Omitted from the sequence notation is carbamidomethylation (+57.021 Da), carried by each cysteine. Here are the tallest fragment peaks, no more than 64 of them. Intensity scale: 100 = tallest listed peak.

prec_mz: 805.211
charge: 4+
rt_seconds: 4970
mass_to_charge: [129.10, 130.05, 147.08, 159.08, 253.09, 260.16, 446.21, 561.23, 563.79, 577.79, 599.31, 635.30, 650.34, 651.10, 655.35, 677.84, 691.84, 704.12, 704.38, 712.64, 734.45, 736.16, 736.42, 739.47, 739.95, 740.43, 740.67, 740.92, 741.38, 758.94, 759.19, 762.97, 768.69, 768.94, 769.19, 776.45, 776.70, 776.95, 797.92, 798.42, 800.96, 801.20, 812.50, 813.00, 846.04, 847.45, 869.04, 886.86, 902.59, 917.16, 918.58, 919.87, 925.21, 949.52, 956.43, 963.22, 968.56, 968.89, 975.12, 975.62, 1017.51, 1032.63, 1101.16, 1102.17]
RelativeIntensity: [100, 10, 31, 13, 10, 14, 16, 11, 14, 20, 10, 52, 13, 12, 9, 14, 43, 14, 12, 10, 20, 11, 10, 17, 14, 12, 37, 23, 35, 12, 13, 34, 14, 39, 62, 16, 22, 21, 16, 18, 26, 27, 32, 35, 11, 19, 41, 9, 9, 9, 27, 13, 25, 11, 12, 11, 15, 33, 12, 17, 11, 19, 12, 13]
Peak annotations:
y1 +Q	147.08
y2 +L	260.16
y13++	734.45
y14++ +G	762.97
y15++ +V	812.50
y16++ +L	869.04
y17++ +V	918.58
y18++ +I	975.12
y19++ +D	1032.63
y20++ +H	1101.16
y26+++	968.56
y28++++ +AK	776.45
b4	446.21
b5 +D	561.23
b9	1017.51
b10++ +H	577.79
b11++ +D	635.30
b12++ +I	691.84
b13++ +V	741.38
b14++ +L	797.92
b15++ +V	847.45
y1-NH3	130.05
a2	159.08
precursor-NH3++++	800.96
internal HD	253.09
y28++++ 13C	776.70
y28++++ 13C2	776.95
b14++ 13C	798.42
precursor-NH3++++ 13C	801.20
y15++ 13C	813.00
y18++ 13C	975.62
Best hit: DAKMDKSQIHDIVLVGGSTRIPKVQKLLQ
Est. probability: 90%
Alternative assignments: none found
PTMs: none | Molecular formula: C141H245N41O42S | Calculated mass: 3216.8017 Da | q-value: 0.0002 | Protein: Heat shock 70 kDa protein cognate 4 (LOC113506423, A0A7E5WY23) | Order not shown by the fragments: A2-K3, K6-I9, G17-L27

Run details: Sample origin: Trichoplusia ni. Sample conditions: strain: High Five cells; material: purified recombinant human UBR4/KCMF1/CALM1 complex with copurified insect proteins; extract: HisTrap affinity and size-exclusion purification. Proteolysis: Asp-N. The fragmentation method was HCD, and the measurements were made on Orbitrap Exploris 480.